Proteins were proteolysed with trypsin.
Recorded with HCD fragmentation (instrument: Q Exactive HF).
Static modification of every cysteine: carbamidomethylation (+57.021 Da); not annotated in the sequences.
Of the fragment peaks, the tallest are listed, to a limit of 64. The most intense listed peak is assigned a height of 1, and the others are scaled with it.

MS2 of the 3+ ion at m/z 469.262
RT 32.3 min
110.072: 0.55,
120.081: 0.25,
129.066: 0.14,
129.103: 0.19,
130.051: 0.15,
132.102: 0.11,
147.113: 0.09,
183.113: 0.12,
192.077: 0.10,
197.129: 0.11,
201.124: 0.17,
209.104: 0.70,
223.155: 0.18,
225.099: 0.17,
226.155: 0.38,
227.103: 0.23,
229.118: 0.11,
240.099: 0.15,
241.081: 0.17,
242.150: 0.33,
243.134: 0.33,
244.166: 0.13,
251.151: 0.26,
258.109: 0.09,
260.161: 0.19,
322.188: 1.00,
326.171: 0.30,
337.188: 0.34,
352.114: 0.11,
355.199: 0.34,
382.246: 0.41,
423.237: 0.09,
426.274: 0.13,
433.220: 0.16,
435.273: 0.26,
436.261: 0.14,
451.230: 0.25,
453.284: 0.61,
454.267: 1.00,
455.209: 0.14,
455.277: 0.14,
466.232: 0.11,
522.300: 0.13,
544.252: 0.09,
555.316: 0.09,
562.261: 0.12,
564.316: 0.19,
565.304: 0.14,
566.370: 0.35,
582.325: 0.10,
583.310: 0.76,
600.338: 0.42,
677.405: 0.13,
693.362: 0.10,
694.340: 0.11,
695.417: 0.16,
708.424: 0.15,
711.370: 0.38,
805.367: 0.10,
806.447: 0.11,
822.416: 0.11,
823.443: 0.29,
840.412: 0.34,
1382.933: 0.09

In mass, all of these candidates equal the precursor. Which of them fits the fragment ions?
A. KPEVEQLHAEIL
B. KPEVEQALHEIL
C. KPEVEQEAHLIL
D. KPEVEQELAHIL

Candidate D. The b and y ions that match come to 8 for A, 7 for B, 9 for C and 11 for D.

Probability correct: 99%
Peak annotations:
imm. H	110.072
y1	132.102
EV-CO internal	201.124
AH internal	209.104
HI-CO internal	223.155
b2	226.155
PE internal	227.103
EV internal	229.118
EQ-H2O internal	240.099
EL internal	243.134
HI internal	251.151
EQ internal	258.109
LAH internal	322.188
PEV internal	326.171
b3-H2O	337.188
b3	355.199
y3	382.246
a4	426.274
y4-H2O	435.273
b4-H2O	436.261
ELAH internal	451.230
y4	453.284
b4	454.267
a5	555.316
b5-H2O	565.304
y5	566.370
b5	583.310
y6-H2O	677.405
b6-H2O	693.362
b6-NH3	694.340
y6	695.417
b6	711.370
y7-NH3	806.447
b7	840.412